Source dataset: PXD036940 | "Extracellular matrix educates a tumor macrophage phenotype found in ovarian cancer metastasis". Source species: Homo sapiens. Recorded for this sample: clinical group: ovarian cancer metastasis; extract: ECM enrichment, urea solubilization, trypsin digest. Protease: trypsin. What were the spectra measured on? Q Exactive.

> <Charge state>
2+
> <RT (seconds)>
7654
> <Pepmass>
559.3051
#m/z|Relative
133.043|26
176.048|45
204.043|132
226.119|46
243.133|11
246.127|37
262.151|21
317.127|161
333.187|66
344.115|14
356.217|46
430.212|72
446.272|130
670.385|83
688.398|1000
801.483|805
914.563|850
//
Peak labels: 133.043 (immonium C(cam)) | 176.048 (a1) | 204.043 (b1) | 243.133 (internal-IE) | 262.151 (y2) | 317.127 (b2) | 333.187 (y3) | 356.217 (internal-LIE) | 430.212 (b3) | 446.272 (y4) | 670.385 (y6-18) | 688.398 (y6) | 801.483 (y7) | 914.563 (y8)
Top hit: (carb)-C(cam)LIEILASR [high]
PTMs: carbamylation on the N-terminus and carbamidomethylation on C1
Precursor neutral mass: 1116.596 Da